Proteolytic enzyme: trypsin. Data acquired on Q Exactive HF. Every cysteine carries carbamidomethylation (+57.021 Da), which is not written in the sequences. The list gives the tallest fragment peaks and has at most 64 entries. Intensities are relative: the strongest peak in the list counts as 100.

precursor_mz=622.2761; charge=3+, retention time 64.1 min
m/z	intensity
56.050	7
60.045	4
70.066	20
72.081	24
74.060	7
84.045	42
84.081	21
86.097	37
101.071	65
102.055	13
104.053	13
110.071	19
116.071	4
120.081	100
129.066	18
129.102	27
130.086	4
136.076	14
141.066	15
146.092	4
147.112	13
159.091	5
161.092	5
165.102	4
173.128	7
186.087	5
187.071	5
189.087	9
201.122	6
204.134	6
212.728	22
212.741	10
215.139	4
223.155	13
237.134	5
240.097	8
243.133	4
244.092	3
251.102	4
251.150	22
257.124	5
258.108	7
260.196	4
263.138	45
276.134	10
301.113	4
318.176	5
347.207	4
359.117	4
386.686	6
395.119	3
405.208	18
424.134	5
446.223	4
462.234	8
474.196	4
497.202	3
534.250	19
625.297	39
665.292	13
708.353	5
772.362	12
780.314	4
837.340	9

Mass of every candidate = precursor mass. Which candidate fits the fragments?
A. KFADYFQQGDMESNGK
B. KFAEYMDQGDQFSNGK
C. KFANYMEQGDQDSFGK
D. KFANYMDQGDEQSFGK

Option A. Matched b and y ions per candidate: 14 for A, 6 for B, 4 for C and 4 for D.

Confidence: 99%
Interpreted peaks: 120.081 immonium F, 101.071 immonium Q, 84.045 immonium E-18, 625.297 b5, 129.102 y1-18, 84.081 immonium K-17, 534.250 y5, 405.208 y4, 136.076 immonium Y, 104.053 immonium M, 147.112 y1, 102.055 immonium E, 665.292 y6, 772.362 b6, 837.340 y8, 462.234 b4, 74.060 y1(2+), 204.134 y2, 386.686 b6(2+), 318.176 y3, 301.113 int(QGD), 780.314 y7, 130.086 y1-17, 165.102 b3-18(2+), 347.207 b3, 60.045 immonium S, 474.196 y9-18(2+), 497.202 int(FADY)